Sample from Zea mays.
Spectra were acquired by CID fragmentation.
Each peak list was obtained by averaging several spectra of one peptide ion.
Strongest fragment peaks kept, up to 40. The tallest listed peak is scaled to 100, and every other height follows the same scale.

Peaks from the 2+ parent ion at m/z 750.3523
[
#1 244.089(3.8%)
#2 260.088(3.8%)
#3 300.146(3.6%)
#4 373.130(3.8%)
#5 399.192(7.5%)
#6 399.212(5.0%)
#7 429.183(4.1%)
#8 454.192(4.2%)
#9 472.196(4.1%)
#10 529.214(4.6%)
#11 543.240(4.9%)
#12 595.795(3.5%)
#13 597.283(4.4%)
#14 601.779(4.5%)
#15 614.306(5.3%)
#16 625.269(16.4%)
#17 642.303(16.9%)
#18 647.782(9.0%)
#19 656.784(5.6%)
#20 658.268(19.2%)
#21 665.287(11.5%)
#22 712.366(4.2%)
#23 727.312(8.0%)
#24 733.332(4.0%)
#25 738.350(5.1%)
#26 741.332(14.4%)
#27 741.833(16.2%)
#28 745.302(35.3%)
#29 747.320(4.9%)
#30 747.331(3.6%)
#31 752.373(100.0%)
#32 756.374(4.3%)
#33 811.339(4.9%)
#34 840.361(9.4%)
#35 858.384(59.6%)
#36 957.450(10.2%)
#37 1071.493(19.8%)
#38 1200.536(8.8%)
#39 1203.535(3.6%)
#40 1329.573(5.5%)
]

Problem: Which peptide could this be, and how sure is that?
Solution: GIEENVLSSGDHDK - confident, 99%

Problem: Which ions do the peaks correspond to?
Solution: int(EN) 244.089 | int(SGD) 260.088 | int(EEN) 373.130 | y3 399.192 | int(EENV) 472.196 | b5 543.240 | a6 614.306 | b6-NH3 625.269 | b6 642.303 | y12-NH3^2 656.784 | y6 658.268 | y12^2 665.287 | b7-NH3 738.350 | parent-H2O^2 741.332 | parent-NH3^2 741.833 | y7 745.302 | y8-H2O 840.361 | y8 858.384 | y9 957.450 | y10 1071.493 | y11 1200.536 | y12 1329.573

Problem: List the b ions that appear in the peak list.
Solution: b5 and b6.

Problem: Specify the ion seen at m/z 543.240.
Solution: At m/z 543.240 the ion is b5, which denotes the first 5 residues (GIEEN), charge 1+.